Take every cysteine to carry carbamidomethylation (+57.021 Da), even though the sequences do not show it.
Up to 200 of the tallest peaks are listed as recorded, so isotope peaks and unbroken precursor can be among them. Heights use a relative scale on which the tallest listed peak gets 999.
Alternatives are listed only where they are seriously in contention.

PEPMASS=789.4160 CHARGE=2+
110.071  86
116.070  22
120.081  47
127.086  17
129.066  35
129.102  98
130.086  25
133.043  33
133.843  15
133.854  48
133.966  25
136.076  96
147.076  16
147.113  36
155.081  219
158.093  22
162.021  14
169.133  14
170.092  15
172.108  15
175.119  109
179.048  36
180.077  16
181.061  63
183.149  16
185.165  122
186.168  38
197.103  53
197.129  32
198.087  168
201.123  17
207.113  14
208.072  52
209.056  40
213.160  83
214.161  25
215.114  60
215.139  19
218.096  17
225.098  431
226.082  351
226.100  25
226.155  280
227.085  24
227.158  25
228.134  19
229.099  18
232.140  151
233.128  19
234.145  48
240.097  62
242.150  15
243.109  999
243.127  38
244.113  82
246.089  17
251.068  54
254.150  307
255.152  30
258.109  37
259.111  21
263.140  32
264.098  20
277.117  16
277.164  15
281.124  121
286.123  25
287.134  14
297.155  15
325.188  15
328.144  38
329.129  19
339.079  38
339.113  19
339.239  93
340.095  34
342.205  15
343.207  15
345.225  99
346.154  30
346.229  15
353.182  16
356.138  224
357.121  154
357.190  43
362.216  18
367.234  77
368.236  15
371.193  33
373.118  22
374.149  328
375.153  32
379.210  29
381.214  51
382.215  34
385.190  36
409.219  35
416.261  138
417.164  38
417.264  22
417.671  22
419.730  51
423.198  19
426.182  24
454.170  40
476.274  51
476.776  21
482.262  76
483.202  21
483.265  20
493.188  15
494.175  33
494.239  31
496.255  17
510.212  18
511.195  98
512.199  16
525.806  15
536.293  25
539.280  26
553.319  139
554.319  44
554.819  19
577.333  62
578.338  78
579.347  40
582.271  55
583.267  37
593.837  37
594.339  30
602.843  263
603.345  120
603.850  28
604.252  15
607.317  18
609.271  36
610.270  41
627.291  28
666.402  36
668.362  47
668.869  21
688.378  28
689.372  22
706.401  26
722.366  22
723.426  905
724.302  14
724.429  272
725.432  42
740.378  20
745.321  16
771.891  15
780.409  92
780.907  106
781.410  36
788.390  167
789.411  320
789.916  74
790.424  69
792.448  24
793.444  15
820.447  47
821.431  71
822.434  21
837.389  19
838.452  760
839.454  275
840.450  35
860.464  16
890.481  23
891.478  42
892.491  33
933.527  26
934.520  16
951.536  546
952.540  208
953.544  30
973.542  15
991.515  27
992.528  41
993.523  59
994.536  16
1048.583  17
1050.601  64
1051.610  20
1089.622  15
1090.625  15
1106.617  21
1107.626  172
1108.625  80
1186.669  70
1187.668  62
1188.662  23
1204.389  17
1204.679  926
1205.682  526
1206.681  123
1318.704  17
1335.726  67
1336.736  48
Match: QNMPGVIN[Deamidated]GIHALGR - 99%
PTMs: deamidation on N8
Calculated monoisotopic mass: 1576.8144 Da
Precursor error: +1.9 ppm
Intensity explained: 74%
Bonds covered: 13 of 14
Order not shown by the fragments: Q1-N2
Peak assignments: 175.119: y1+; 232.140: y2+; 345.225: y3+; 416.261: y4+; 553.319: y5+; 666.402: y6+; 723.426: y7+; 362.216: y7++; 838.452: y8+; 419.730: y8++; 951.536: y9+; 476.274: y9++; 1050.601: y10+; 525.806: y10++; 1107.626: y11+; 1204.679: y12+; 602.843: y12++; 1335.726: y13+; 668.362: y13++; 243.109: b2+; 374.149: b3+; 627.291: b6+; 740.378: b7+; 158.093: y1-NH3+; 536.293: y5-NH3+; 706.401: y7-NH3+; 821.431: y8-NH3+; 1318.704: y13-NH3+; 225.098: b2-H2O+; 226.082: b2-NH3+; 356.138: b3-H2O+; 357.121: b3-NH3+; 510.212: b5-H2O+; 511.195: b5-NH3+; 610.270: b6-NH3+; 722.366: b7-H2O+; 837.389: b8-H2O+; 215.114: a2+; 346.154: a3+; 780.409: prec-H2O++; 780.907: prec-NH3++; 789.411: prec++; 127.086: int. PG-CO; 155.081: int. PG; 185.165: int. VI-CO; 213.160: int. VI; 218.096: int. NM-CO; 229.099: int. MP; 242.150: int. ALG; 246.089: int. NM; 254.150: int. PGV; 286.123: int. MPG; 367.234: int. PGVI; 379.210: int. GIHA; 385.190: int. MPGV; 423.198: int. N[Deamidated]GIH; 482.262: int. PGVIN[Deamidated]; 539.280: int. PGVIN[Deamidated]G; 110.071: imm. H; 186.168: int. VI-CO M+1; 214.161: int. VI M+1; 226.100: b2-H2O+ M+1; 227.085: b2-NH3+ M+1; 244.113: b2+ M+1; 255.152: int. PGV M+1; 346.229: y3+ M+1; 368.236: int. PGVI M+1; 375.153: b3+ M+1; 417.264: y4+ M+1; 476.776: y9++ M+1; 483.265: int. PGVIN[Deamidated] M+1; 512.199: b5-NH3+ M+1; 554.319: y5+ M+1; 603.345: y12++ M+1; 603.850: y12++ M+2; 668.869: y13++ M+1; 724.429: y7+ M+1; 725.432: y7+ M+2; 781.410: prec-NH3++ M+1; 789.916: prec++ M+1; 790.424: prec++ M+2; 822.434: y8-NH3+ M+1; 839.454: y8+ M+1; 952.540: y9+ M+1; 953.544: y9+ M+2; 1051.610: y10+ M+1; 1108.625: y11+ M+1; 1205.682: y12+ M+1; 1206.681: y12+ M+2; 1336.736: y13+ M+1

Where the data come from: Proteins were subjected to digestion with trypsin. Peptides were fragmented with HCD and the spectra were recorded on Q Exactive.